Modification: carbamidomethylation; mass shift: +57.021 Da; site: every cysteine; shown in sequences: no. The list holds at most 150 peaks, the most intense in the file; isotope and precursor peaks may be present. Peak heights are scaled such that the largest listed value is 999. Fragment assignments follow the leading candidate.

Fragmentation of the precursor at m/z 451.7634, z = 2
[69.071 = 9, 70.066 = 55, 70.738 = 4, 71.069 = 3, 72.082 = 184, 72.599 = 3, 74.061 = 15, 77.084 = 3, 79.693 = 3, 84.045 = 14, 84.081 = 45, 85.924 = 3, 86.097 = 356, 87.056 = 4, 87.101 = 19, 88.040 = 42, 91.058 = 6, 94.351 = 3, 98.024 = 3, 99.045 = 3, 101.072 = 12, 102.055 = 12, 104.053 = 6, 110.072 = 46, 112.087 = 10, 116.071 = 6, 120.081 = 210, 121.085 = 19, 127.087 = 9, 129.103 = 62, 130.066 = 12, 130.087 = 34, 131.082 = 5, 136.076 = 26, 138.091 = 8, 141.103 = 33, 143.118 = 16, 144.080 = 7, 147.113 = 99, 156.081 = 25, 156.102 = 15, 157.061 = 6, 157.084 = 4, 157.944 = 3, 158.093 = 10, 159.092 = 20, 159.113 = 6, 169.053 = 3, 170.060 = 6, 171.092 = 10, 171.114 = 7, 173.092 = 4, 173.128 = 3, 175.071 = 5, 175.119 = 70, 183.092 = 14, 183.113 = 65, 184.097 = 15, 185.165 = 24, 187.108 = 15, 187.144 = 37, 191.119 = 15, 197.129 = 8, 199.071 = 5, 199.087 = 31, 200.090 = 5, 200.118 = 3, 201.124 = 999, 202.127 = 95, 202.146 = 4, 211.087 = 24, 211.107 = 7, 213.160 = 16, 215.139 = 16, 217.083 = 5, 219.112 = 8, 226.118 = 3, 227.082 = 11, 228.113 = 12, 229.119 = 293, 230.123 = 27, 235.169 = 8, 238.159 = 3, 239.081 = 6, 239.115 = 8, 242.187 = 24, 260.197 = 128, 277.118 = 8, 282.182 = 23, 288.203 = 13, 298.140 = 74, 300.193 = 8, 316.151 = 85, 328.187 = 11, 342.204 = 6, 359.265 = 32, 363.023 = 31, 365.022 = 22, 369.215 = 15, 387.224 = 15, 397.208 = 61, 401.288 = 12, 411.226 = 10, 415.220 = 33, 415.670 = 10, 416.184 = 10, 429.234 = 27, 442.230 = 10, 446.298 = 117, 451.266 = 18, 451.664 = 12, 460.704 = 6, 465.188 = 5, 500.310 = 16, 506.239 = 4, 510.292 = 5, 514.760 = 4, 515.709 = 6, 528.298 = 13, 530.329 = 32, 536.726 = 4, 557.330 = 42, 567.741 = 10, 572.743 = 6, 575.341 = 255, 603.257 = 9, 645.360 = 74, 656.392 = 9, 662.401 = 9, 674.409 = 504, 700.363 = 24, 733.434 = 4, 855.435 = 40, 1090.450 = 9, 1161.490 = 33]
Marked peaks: y1 (147.113); y2 (260.197); y3 (359.265); y4 (446.298); y5 (575.341); y6 (674.409); b2 (229.119); b3 (328.187); y1-H2O (129.103); y1-NH3 (130.087); y2-H2O (242.187); y4-NH3²⁺ (215.139); y5-H2O (557.330); y6-H2O (656.392); b2-H2O (211.107); a1 (88.040); a2 (201.124); a3 (300.193); internal SV-CO (159.113); internal LV-CO (185.165); internal SV (187.108); internal ES-H2O (199.071); internal LV (213.160); internal ES (217.083); internal VES-H2O (298.140); internal VES (316.151); internal LVE (342.204); internal VESV (415.220); internal LVES (429.234); imm. V (72.082); imm. E-H2O (84.045); imm. K-NH3 (84.081); imm. L/I (86.097); imm. E (102.055); imm. L/I 13C (87.101); a2 13C (202.127); b2 13C (230.123)
Proposed peptide: DLVESVLK [very high, 99%]
Theoretical neutral mass: 901.5120 Da; Share of listed intensity explained: 70%; Backbone bonds with an ion: 6 of 7; Protein match: Isoleucine--tRNA ligase (ileS, A0A7H8U9I7); Protein's organism: Enterobacter cloacae; Precursor neutral mass: 901.512 Da

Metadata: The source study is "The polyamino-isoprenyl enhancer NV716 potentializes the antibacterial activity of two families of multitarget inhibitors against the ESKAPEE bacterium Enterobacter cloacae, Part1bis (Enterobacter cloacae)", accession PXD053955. Material from Enterobacter cloacae was analysed. Recorded for this sample: strain: ATCC 23355; material: cell lysate; extract: streptavidin enrichment of click-labelled proteins. Cleaved with trypsin. Instrument used: Q Exactive Plus. Multiply charged fragments may be listed at their singly charged m/z, since the data were charge-deconvoluted.